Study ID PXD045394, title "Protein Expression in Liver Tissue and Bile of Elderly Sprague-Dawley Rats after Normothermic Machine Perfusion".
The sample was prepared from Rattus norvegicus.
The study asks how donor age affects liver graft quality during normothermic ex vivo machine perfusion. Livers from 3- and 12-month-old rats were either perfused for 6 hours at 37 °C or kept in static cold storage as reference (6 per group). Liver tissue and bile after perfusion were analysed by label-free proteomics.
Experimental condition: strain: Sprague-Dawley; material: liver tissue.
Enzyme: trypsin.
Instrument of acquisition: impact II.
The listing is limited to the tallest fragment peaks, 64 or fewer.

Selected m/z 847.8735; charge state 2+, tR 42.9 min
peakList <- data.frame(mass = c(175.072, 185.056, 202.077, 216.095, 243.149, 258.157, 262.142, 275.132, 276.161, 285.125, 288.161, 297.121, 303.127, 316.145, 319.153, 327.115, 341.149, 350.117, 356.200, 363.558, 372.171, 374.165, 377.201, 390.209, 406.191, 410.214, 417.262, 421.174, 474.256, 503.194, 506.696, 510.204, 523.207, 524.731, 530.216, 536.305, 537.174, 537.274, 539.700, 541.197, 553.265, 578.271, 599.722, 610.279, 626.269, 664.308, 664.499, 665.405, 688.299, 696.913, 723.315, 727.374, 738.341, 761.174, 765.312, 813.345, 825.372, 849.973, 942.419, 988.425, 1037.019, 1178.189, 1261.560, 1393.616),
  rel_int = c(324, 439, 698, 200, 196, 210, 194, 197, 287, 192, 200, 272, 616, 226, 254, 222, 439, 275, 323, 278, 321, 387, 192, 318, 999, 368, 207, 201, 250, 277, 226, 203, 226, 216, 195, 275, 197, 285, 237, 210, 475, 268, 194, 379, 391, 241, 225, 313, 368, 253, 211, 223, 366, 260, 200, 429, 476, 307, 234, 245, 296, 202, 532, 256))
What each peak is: 185.056 (b2-NH3), 262.142 (y2), 275.132 (a3), 285.125 (b3-H2O), 303.127 (b3), 406.191 (y4), 503.194 (b5-H2O), 553.265 (y5), 610.279 (y6), 688.299 (y13-NH3²⁺), 738.341 (y7), 825.372 (y8), 988.425 (y9), 1261.560 (y12)
Possible peptides:
1. SNTMSSVYSQGFSGDK, highly likely, 90%
Mods: none
Formula: C70H107N19O28S
Error: +4.2 ppm
Bond coverage: 9 of 15
Residues the ladder does not order: S1-T3, S5-V7, S13-G14, D15-K16